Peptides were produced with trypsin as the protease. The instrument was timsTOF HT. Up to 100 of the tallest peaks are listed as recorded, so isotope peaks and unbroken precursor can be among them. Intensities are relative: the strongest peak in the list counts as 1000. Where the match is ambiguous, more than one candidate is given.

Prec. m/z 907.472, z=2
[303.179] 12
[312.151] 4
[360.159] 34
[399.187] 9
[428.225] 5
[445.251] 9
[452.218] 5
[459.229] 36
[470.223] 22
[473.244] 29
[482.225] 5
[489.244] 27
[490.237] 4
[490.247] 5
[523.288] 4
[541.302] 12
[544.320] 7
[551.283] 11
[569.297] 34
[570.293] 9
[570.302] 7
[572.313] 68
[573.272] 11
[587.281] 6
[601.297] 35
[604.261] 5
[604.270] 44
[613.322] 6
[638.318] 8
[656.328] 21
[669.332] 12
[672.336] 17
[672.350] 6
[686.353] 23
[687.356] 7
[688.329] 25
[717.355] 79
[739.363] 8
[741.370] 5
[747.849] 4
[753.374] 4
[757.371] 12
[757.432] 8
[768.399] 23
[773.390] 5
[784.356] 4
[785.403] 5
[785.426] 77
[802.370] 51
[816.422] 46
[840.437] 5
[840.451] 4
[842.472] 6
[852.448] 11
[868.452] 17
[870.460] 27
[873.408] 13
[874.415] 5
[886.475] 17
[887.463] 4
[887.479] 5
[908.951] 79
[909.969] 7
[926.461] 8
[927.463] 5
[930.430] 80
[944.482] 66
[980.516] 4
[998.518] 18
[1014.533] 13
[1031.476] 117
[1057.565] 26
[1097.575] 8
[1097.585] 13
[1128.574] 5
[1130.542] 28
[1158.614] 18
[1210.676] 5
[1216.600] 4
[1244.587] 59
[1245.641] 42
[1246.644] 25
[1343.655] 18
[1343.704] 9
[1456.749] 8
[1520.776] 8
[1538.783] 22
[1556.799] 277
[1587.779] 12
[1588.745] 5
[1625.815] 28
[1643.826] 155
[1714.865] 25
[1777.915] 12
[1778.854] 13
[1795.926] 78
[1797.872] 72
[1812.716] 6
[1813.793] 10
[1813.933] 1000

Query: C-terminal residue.
It is arginine (R).

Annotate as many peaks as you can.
{"303.179": "y2", "399.187": "internal-SPDV", "452.218": "b5-H2O", "470.223": "b5", "489.244": "y4", "490.247": "y4 13C", "541.302": "a6", "551.283": "b6-H2O", "569.297": "b6", "570.302": "b6 13C", "604.270": "y5", "613.322": "internal-PDVSTL", "638.318": "b7-H2O", "656.328": "b7", "717.355": "y6", "739.363": "b8-H2O", "757.371": "b8", "816.422": "y7", "852.448": "b9-H2O", "870.460": "b9", "944.482": "y8", "980.516": "b10-H2O", "998.518": "b10", "1057.565": "y9", "1097.585": "b11", "1158.614": "y10", "1210.676": "b12", "1245.641": "y11", "1246.644": "y11 13C", "1538.783": "y14-H2O", "1556.799": "y14", "1625.815": "y15-H2O", "1643.826": "y15", "1714.865": "y16", "1813.933": "prec"}

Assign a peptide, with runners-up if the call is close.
{"VASPDVSTLQVLDGEQR": "99%"}
Looks chimeric with: IDMLVNVTGANSPEEAR [z=2] - b3 360.159, b4 473.244, b5 572.313, y5 601.297, b6 686.353, y6 688.329, b7 785.426, y7 802.370, y8 873.408, b8 886.475, y9 930.430, b10 1014.533, y10 1031.476, b11 1128.574, y11 1130.542, y12 1244.587, y13 1343.655, y14 1456.749, y15 1587.779